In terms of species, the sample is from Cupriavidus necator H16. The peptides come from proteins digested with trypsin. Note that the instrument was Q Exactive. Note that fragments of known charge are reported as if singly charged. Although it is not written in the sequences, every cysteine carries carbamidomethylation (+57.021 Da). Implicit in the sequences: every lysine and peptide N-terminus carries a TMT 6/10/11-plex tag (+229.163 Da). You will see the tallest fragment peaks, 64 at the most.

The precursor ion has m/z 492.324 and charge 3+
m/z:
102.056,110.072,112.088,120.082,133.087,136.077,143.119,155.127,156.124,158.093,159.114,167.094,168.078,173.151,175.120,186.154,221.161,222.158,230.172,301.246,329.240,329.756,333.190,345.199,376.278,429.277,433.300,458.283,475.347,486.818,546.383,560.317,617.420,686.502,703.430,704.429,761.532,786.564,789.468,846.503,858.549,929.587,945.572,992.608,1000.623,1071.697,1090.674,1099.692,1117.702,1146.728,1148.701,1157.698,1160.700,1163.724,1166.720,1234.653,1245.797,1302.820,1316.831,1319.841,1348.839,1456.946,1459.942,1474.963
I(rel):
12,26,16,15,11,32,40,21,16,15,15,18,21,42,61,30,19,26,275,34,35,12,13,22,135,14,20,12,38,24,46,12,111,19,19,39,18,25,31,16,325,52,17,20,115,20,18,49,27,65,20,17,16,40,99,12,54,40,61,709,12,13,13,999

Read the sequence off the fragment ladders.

Precursor at m/z 492.324 and 3+, hence neutral mass 1473.950 Da.

y ions: C-terminus first, starting mass water plus a proton (19.018):
y1 376.278: +357.260 = K(+229.16)
y2 475.347: +99.069 = V
y3 546.383: +71.036 = A
y4 617.420: +71.037 = A
y6 789.468: +172.048 = tentatively D + G, order unknown
y7 1146.728: +357.260 = K(+229.16)
Spacing between the final y ion and MH+: 328.23 = V with the terminal +229.16

b series from the N-terminal end, starting value H+ (1.007):
b1 329.240: +328.233 = V with the terminal +229.16
b2 686.502: +357.262 = K(+229.16)
b4 858.549: +172.047 = tentatively D + G, order unknown
b5 929.587: +71.038 = A
b6 1000.623: +71.036 = A
b7 1099.692: +99.069 = V
From the final b ion to the whole peptide (MH+ minus water): 357.25 = K(+229.16)

These singly charged ions give only part of the sequence: VK<172.047>AAVK.

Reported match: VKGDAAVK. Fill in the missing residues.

GD accounts for the 172.047 gap (calc. 172.048).
Calculated mass 1473.949 Da; observed 1473.950 Da.

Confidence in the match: 0.99
What each peak is:
1474.963,precursor
858.549,b4
230.172,whole tag
376.278,y1
1000.623,b6
617.420,y4
1146.728,y7
929.587,b5
1099.692,b7
546.383,y3
475.347,y2
329.240,b1
301.246,a1
789.468,y6
1071.697,a7
686.502,b2